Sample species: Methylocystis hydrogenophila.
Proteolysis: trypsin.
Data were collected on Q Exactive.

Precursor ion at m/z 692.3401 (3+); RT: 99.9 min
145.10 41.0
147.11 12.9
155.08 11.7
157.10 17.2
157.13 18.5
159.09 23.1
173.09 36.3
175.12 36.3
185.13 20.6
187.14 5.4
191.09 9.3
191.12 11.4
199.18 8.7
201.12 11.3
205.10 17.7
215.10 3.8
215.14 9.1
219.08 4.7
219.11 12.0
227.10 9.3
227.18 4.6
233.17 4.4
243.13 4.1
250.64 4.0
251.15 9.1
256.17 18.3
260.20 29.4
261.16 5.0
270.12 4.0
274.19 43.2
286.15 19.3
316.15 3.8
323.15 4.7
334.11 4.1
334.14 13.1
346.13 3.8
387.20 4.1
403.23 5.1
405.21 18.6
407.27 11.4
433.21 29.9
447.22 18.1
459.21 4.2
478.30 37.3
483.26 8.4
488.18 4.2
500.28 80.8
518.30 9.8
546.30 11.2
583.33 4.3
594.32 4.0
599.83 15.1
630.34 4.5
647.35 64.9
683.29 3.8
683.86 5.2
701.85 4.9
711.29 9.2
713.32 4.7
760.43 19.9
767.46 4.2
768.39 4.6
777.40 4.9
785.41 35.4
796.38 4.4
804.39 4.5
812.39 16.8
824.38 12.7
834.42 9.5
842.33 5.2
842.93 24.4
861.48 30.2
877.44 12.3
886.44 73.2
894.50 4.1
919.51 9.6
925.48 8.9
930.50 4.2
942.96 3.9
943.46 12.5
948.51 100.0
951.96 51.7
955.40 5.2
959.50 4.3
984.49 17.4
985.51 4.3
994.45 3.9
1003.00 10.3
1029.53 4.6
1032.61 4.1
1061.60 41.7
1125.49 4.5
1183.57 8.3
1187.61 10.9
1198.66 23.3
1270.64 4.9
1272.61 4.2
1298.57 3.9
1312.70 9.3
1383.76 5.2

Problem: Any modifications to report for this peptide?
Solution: No modifications to list.

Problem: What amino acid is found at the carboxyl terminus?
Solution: R = arginine.

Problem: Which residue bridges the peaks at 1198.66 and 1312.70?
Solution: Peak-to-peak difference 114.04; matches asparagine (N), residue mass 114.04.

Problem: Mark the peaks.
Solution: {"y1": 175.12, "y2": 274.19, "y3": 403.23, "y4": 500.28, "y4++": 250.64, "y5": 647.35, "y6": 760.43, "y7": 861.48, "y8": 948.51, "y9": 1061.60, "y10": 1198.66, "y10++": 599.83, "y11": 1312.70, "y13++": 785.41, "y14++": 842.93, "y15++": 886.44, "y16++": 951.96, "b2": 173.09, "y4-NH3": 483.26, "y8-H2O": 930.50, "y12-NH3++": 683.86, "y15-H2O++": 877.44, "y16-H2O++": 942.96, "y16-NH3++": 943.46, "b2-H2O": 155.08, "b5-H2O": 488.18, "a2": 145.10, "internal-TI-CO": 187.14, "internal-MS-CO": 191.09, "internal-LS": 201.12, "internal-TI": 215.14, "internal-MS": 219.08, "internal-PE": 227.10, "internal-IF-CO": 233.17, "internal-HL": 251.15, "internal-IF": 261.16, "internal-ANH": 323.15, "internal-MSD": 334.11, "W immonium": 159.09}

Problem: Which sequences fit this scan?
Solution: ATMSDWANHLSTIFPEVR
Estimated confidence: 99%

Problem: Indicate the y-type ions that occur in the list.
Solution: y1, y2, y3, y4, y5, y6, y7, y8, y9, y10, y11, y13, y14, y15 and y16.